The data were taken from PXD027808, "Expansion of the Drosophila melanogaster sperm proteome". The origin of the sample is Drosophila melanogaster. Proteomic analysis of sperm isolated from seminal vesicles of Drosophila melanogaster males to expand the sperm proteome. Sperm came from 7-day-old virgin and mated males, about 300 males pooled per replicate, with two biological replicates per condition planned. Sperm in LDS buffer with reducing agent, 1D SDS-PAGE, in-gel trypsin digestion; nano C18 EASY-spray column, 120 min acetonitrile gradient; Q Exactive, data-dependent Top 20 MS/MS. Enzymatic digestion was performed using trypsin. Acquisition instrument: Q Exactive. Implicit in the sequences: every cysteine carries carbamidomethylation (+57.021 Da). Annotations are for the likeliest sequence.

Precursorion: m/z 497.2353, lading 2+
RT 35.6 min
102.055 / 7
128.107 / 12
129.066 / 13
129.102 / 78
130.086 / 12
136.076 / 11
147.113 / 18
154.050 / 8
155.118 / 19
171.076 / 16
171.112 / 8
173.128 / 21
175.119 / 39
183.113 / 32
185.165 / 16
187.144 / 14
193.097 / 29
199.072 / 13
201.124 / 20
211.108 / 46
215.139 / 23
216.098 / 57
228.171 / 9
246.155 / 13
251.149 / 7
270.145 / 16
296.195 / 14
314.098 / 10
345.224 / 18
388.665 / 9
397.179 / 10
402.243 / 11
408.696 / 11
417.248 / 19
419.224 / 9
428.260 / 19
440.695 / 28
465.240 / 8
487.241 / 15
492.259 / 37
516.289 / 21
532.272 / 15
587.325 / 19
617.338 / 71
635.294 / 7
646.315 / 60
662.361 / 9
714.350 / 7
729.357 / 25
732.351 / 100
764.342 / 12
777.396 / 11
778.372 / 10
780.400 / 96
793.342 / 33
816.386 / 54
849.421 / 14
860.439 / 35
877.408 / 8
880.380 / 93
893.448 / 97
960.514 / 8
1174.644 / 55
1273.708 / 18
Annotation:
m/z 102.06: imm E
m/z 173.13: a2
m/z 175.12: y1
m/z 183.11: b2-H2O
m/z 201.12: b2
m/z 388.67: y6-NH3 2+
m/z 397.18: y6 2+
m/z 408.70: y7-CH4SO 2+
m/z 417.25: y3
m/z 440.70: y7 2+
m/z 465.24: p-CH4SO 2+
m/z 532.27: y4
m/z 646.32: y5
m/z 729.36: y6-CH4SO
m/z 793.34: y6
m/z 816.39: y7-CH4SO
m/z 880.38: y7
Proposed sequence: ISM(+15.99)NDLER (prob. 0.99)
Modifications: oxidation on M3
Formula: C39H68N12O16S
Precursor error: -3.7 ppm
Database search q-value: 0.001
Residues whose order the peaks leave open: L6-E7